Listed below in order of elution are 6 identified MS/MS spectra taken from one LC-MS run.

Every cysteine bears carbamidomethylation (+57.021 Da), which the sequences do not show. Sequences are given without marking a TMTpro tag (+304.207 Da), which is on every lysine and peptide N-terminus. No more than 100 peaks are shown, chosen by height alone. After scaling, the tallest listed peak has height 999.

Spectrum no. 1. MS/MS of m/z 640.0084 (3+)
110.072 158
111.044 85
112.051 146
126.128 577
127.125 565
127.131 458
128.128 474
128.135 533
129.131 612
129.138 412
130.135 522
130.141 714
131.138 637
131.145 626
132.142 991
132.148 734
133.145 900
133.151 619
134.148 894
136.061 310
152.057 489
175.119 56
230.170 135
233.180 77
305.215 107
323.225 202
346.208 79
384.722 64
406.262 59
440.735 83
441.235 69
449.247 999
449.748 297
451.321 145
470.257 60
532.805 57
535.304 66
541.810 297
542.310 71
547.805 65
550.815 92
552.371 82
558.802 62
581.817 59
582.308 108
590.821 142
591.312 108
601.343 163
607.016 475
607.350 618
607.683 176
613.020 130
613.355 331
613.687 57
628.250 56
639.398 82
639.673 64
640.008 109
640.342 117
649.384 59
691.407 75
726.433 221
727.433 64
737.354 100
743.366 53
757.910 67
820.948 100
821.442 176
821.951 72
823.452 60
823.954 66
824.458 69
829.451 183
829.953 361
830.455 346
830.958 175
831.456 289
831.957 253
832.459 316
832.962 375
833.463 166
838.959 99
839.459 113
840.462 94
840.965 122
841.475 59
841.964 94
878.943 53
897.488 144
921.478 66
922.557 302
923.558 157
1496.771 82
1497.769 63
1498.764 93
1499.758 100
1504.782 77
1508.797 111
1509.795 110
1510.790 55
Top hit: TERHS(ph)PVSSTK at M+1
How sure: 99%
Modified residues: phosphorylation on S5 | Calculated mass: 1916.0014 Da | Matched intensity: 65% | Stretches of unproven order: H4-S5, P6-V7
Assigned peaks: 451.321 is y(1), 552.371 is y(2), 726.433 is y(4), 922.557 is y(6), 406.262 is b(1), 535.304 is b(2), 691.407 is b(3), 346.208 is b(3)(2+), 897.488 is b(5)-H3PO4, 449.247 is b(5)-H3PO4(2+), 590.821 is b(8)-H3PO4(2+), 607.016 is parent-H3PO4(3+), 639.673 is parent(3+), 110.072 is Imm-H, 305.215 is whole tag, 126.128 is reporter, 127.125 is reporter, 127.131 is reporter, 128.128 is reporter, 128.135 is reporter, 129.131 is reporter, 129.138 is reporter, 130.135 is reporter, 130.141 is reporter, 131.138 is reporter, 131.145 is reporter, 132.142 is reporter, 132.148 is reporter, 133.145 is reporter, 133.151 is reporter, 134.148 is reporter, 449.748 is b(5)-H3PO4(2+) iso1, 607.350 is parent-H3PO4(3+) iso1, 607.683 is parent-H3PO4(3+) iso2, 640.008 is parent(3+) iso1, 640.342 is parent(3+) iso2, 727.433 is y(4) iso1, 923.558 is y(6) iso1

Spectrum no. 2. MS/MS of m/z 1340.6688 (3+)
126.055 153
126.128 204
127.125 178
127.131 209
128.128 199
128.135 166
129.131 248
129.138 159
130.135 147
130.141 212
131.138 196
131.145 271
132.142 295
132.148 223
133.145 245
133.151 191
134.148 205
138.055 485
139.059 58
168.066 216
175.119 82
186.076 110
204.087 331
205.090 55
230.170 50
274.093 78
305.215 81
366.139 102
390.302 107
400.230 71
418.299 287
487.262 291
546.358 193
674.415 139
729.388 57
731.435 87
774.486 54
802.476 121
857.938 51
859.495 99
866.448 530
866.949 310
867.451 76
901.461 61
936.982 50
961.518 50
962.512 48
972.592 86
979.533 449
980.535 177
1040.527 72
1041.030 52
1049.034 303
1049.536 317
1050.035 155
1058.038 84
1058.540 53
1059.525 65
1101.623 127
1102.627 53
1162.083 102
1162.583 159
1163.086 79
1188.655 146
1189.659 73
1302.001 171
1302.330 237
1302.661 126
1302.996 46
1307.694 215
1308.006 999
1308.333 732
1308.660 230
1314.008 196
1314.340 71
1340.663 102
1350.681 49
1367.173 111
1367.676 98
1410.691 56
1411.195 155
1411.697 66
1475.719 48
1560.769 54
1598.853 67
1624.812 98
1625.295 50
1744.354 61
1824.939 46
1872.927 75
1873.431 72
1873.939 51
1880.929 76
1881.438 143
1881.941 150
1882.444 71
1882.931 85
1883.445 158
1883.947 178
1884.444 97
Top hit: LQQGAGLESPQGQPEPGAAS(ph)PQRQQDLHLESPQR at M+1
How sure: 99%
Modified residues: phosphorylation on S20 | Calculated mass: 4017.9619 Da | Matched intensity: 54% | Stretches of unproven order: L7-E8, P10-Q13, P14-E15, P16-R23, Q24-D26, L29-E30, P32-Q33
Assigned peaks: 175.119 is y(1), 400.230 is y(3), 487.262 is y(4), 729.388 is y(6), 866.448 is y(7), 979.533 is y(8), 1350.681 is y(11), 418.299 is b(1), 546.358 is b(2), 674.415 is b(3), 731.435 is b(4), 802.476 is b(5), 859.495 is b(6), 1101.623 is b(8), 1188.655 is b(9), 1598.853 is b(13), 1824.939 is b(15), 961.518 is y(8)-H2O, 857.938 is y(14)-NH3(2+), 1049.034 is y(19)-H3PO4(2+), 1162.083 is y(21)-H3PO4(2+), 1367.173 is y(25)-H3PO4(2+), 1410.691 is y(26)-H3PO4(2+), 390.302 is a(1), 305.215 is whole tag, 126.128 is reporter, 127.125 is reporter, 127.131 is reporter, 128.128 is reporter, 128.135 is reporter, 129.131 is reporter, 129.138 is reporter, 130.135 is reporter, 130.141 is reporter, 131.138 is reporter, 131.145 is reporter, 132.142 is reporter, 132.148 is reporter, 133.145 is reporter, 133.151 is reporter, 134.148 is reporter, 867.451 is y(7) iso1, 980.535 is y(8) iso1, 1049.536 is y(19)-H3PO4(2+) iso1, 1050.035 is y(19)-H3PO4(2+) iso2, 1102.627 is b(8) iso1, 1162.583 is y(21)-H3PO4(2+) iso1, 1163.086 is y(21)-H3PO4(2+) iso2, 1189.659 is b(9) iso1, 1367.676 is y(25)-H3PO4(2+) iso1, 1411.195 is y(26)-H3PO4(2+) iso1, 1411.697 is y(26)-H3PO4(2+) iso2

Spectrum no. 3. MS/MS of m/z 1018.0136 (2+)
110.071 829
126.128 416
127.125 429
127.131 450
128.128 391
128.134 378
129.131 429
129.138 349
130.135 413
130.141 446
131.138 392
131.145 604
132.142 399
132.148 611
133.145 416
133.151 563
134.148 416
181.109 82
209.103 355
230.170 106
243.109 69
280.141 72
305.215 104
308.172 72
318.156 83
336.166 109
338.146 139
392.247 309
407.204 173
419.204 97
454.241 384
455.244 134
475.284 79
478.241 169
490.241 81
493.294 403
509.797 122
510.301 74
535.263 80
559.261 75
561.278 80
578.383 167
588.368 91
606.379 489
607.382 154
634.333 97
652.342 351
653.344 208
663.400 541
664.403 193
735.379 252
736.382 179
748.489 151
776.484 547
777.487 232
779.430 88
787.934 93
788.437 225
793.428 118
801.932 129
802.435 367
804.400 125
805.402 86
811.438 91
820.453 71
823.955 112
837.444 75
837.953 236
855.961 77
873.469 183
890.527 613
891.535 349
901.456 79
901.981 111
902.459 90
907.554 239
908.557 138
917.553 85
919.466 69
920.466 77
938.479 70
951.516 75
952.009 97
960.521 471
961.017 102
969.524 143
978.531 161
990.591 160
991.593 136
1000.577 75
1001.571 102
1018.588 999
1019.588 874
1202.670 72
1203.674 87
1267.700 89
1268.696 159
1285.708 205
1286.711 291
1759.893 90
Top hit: STIGLNQPST(ph)PTHAAGV
How sure: 98%
Modified residues: phosphorylation on T10 | Calculated mass: 2034.0108 Da | Precursor mass error: +0.9 ppm | Matched intensity: 68% | Peptide ends: one end was not made by the enzyme | Stretches of unproven order: Q7-S9, P11-T12, H13-V17
Assigned peaks: 454.241 is y(5), 652.342 is y(7), 392.247 is b(1), 493.294 is b(2), 606.379 is b(3), 663.400 is b(4), 776.484 is b(5), 890.527 is b(6), 1202.670 is b(9), 634.333 is y(7)-H2O, 735.379 is y(8)-H3PO4, 919.466 is y(10)-H3PO4, 475.284 is b(2)-H2O, 588.368 is b(3)-H2O, 1000.577 is b(7)-H2O, 1285.708 is b(10)-H3PO4, 578.383 is a(3), 748.489 is a(5), 181.109 is internal HA-CO, 209.103 is internal HA, 243.109 is internal NQ, 280.141 is internal HAA, 318.156 is internal PTH-H2O, 336.166 is internal PTH, 407.204 is internal PTHA, 478.241 is internal PTHAA, 535.263 is internal PTHAAG, 110.071 is Imm-H, 305.215 is whole tag, 126.128 is reporter, 127.125 is reporter, 127.131 is reporter, 128.128 is reporter, 128.134 is reporter, 129.131 is reporter, 129.138 is reporter, 130.135 is reporter, 130.141 is reporter, 131.138 is reporter, 131.145 is reporter, 132.142 is reporter, 132.148 is reporter, 133.145 is reporter, 133.151 is reporter, 134.148 is reporter, 455.244 is y(5) iso1, 607.382 is b(3) iso1, 653.344 is y(7) iso1, 664.403 is b(4) iso1, 736.382 is y(8)-H3PO4 iso1, 777.487 is b(5) iso1, 891.535 is b(6) iso1, 920.466 is y(10)-H3PO4 iso1, 1203.674 is b(9) iso1, 1286.711 is b(10)-H3PO4 iso1

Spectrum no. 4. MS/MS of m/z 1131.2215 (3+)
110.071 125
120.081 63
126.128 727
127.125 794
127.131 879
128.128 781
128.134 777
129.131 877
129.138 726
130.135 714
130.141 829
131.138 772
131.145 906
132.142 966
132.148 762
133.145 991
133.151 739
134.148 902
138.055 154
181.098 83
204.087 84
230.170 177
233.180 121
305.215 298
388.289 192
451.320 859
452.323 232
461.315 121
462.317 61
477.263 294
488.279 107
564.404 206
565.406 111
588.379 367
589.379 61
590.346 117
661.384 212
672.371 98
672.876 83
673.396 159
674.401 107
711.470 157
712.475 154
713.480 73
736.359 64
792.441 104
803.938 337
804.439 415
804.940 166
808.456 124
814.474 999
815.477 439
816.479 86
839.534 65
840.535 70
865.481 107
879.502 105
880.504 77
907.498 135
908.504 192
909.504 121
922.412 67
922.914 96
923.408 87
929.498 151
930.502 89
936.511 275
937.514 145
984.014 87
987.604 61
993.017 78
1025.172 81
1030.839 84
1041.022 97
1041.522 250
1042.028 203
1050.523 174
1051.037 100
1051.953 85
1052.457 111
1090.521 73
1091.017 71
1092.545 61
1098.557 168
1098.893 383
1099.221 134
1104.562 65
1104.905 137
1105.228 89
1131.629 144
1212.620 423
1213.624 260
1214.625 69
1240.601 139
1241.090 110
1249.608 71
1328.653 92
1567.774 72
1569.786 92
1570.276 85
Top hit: GDLAFGAPGPRPPS(ph)PFDDPADDPEHK at M+1
How sure: 99%
Modified residues: phosphorylation on S14 | Calculated mass: 3389.6215 Da | Matched intensity: 77% | Stretches of unproven order: G1-D2, P8-R11, P12-D18, P19-D21, P23-E24
Assigned peaks: 451.320 is y(1), 588.379 is y(2), 814.474 is y(4), 929.498 is y(5), 1212.620 is y(8), 477.263 is b(2), 590.346 is b(3), 661.384 is b(4), 808.456 is b(5), 865.481 is b(6), 936.511 is b(7), 672.371 is b(11)(2+), 803.938 is b(14)-H3PO4(2+), 1041.022 is b(18)-H3PO4(2+), 110.071 is Imm-H, 120.081 is Imm-F, 305.215 is whole tag, 126.128 is reporter, 127.125 is reporter, 127.131 is reporter, 128.128 is reporter, 128.134 is reporter, 129.131 is reporter, 129.138 is reporter, 130.135 is reporter, 130.141 is reporter, 131.138 is reporter, 131.145 is reporter, 132.142 is reporter, 132.148 is reporter, 133.145 is reporter, 133.151 is reporter, 134.148 is reporter, 452.323 is y(1) iso1, 589.379 is y(2) iso1, 672.876 is b(11)(2+) iso1, 804.439 is b(14)-H3PO4(2+) iso1, 804.940 is b(14)-H3PO4(2+) iso2, 815.477 is y(4) iso1, 816.479 is y(4) iso2, 930.502 is y(5) iso1, 937.514 is b(7) iso1, 1041.522 is b(18)-H3PO4(2+) iso1, 1042.028 is b(18)-H3PO4(2+) iso2, 1213.624 is y(8) iso1, 1214.625 is y(8) iso2

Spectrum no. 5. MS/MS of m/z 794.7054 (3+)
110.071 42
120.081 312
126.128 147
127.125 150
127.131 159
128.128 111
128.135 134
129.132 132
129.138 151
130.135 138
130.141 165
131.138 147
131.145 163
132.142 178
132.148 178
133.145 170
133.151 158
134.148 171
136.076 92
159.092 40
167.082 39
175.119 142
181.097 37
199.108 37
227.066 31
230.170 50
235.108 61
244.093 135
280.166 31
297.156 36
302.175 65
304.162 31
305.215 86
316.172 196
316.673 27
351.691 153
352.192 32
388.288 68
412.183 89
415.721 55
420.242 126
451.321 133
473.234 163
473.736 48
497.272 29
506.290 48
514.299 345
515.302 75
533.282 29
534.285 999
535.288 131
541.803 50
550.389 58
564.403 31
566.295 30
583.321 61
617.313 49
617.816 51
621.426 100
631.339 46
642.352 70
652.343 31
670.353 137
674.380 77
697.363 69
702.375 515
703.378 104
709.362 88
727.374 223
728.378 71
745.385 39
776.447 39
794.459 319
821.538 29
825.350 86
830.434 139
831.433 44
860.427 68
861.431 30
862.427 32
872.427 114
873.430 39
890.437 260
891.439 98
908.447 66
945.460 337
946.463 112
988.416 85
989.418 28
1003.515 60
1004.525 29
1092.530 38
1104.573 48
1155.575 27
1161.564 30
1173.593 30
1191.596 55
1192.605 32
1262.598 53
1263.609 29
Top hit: DNPAQDFSTLYGSS(ph)PLER at M+1
How sure: 98%
Modified residues: phosphorylation on S14 | Calculated mass: 2380.0909 Da | Matched intensity: 74% | Stretches of unproven order: S8-L10, G12-S14, P15-L16
Assigned peaks: 175.119 is y(1), 304.162 is y(2), 514.299 is y(4), 825.350 is y(7), 988.416 is y(8), 420.242 is b(1), 534.285 is b(2), 631.339 is b(3), 702.375 is b(4), 830.434 is b(5), 945.460 is b(6), 1092.530 is b(7), 497.272 is y(4)-NH3, 583.321 is y(5)-H3PO4, 670.353 is y(6)-H3PO4, 727.374 is y(7)-H3PO4, 890.437 is y(8)-H3PO4, 1003.515 is y(9)-H3PO4, 1104.573 is y(10)-H3PO4, 1191.596 is y(11)-H3PO4, 1262.598 is b(9)-H2O, 506.290 is a(2), 674.380 is a(4), 235.108 is internal FS, 244.093 is internal QD, 297.156 is internal PAQ, 412.183 is internal PAQD, 120.081 is Imm-F, 136.076 is Imm-Y, 305.215 is whole tag, 126.128 is reporter, 127.125 is reporter, 127.131 is reporter, 128.128 is reporter, 128.135 is reporter, 129.132 is reporter, 129.138 is reporter, 130.135 is reporter, 130.141 is reporter, 131.138 is reporter, 131.145 is reporter, 132.142 is reporter, 132.148 is reporter, 133.145 is reporter, 133.151 is reporter, 134.148 is reporter, 515.302 is y(4) iso1, 535.288 is b(2) iso1, 703.378 is b(4) iso1, 728.378 is y(7)-H3PO4 iso1, 831.433 is b(5) iso1, 891.439 is y(8)-H3PO4 iso1, 946.463 is b(6) iso1, 989.418 is y(8) iso1, 1004.525 is y(9)-H3PO4 iso1, 1192.605 is y(11)-H3PO4 iso1, 1263.609 is b(9)-H2O iso1

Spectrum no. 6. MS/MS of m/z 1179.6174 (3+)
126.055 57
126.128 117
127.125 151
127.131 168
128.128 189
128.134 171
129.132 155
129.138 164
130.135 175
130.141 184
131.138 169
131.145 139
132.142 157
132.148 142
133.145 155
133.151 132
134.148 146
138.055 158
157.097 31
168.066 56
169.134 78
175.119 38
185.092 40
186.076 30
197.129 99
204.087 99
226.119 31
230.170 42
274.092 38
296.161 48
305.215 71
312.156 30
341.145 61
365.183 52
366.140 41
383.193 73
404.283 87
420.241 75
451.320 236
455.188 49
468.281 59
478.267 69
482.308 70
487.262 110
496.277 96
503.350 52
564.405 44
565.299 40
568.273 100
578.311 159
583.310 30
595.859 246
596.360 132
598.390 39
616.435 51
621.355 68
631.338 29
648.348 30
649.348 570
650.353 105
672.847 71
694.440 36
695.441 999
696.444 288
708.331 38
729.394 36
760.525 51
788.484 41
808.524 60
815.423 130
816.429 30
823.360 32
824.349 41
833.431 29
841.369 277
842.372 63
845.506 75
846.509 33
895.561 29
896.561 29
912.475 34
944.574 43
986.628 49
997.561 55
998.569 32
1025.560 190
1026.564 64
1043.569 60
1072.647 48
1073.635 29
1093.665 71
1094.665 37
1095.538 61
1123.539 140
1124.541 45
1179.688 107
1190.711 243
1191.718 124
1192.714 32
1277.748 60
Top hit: DSAAPS(ph)PIPGADNLSADPVVSPPTSIPFK at M+1
How sure: 90%
Lower-ranked matches: DSAAPSPIPGADNLS(ph)ADPVVSPPTSIPFK at M+1 (10%)
Modified residues: phosphorylation on S6 | Calculated mass: 3534.8144 Da | Matched intensity: 75% | Stretches of unproven order: S2-A3, P5-I8, P9-V20, P23-T24
Assigned peaks, taking the likeliest candidate: 451.320 is y(1), 598.390 is y(2), 695.441 is y(3), 808.524 is y(4), 895.561 is y(5), 1093.665 is y(7), 1190.711 is y(8), 595.859 is y(8)(2+), 1277.748 is y(9), 420.241 is b(1), 578.311 is b(3), 649.348 is b(4), 1123.539 is b(8), 631.338 is b(4)-H2O, 815.423 is b(6)-H3PO4, 912.475 is b(7)-H3PO4, 1025.560 is b(8)-H3PO4, 621.355 is a(4), 1095.538 is a(8), 157.097 is internal SP-CO, 169.134 is internal PV-CO, 185.092 is internal SP, 197.129 is internal PV, 226.119 is internal PGA, 296.161 is internal PPT, 312.156 is internal DPV, 341.145 is internal PGAD, 383.193 is internal ADPV, 455.188 is internal PGADN, 496.277 is internal PPTSI, 568.273 is internal PGADNL, 305.215 is whole tag, 126.128 is reporter, 127.125 is reporter, 127.131 is reporter, 128.128 is reporter, 128.134 is reporter, 129.132 is reporter, 129.138 is reporter, 130.135 is reporter, 130.141 is reporter, 131.138 is reporter, 131.145 is reporter, 132.142 is reporter, 132.148 is reporter, 133.145 is reporter, 133.151 is reporter, 134.148 is reporter, 596.360 is y(8)(2+) iso1, 650.353 is b(4) iso1, 696.444 is y(3) iso1, 816.429 is b(6)-H3PO4 iso1, 896.561 is y(5) iso1, 1026.564 is b(8)-H3PO4 iso1, 1094.665 is y(7) iso1, 1124.541 is b(8) iso1, 1191.718 is y(8) iso1, 1192.714 is y(8) iso2

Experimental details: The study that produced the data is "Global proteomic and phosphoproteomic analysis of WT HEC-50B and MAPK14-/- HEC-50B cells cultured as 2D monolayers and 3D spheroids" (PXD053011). Sampled organism(s): Homo sapiens. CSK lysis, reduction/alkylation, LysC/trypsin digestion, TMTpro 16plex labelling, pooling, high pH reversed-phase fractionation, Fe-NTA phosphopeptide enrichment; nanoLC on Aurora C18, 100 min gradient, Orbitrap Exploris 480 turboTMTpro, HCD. Experimental condition: strain: HEC-50B; material: cells; time: 12 days culture; extract: phosphopeptides (Fe-NTA enrichment); mixed conditions: wild type and MAPK14 knockout, 2D monolayer and 3D spheroid; fraction: 3. Protein digestion was performed with trypsin. Which instrument and fragmentation? Orbitrap Exploris 480 and HCD.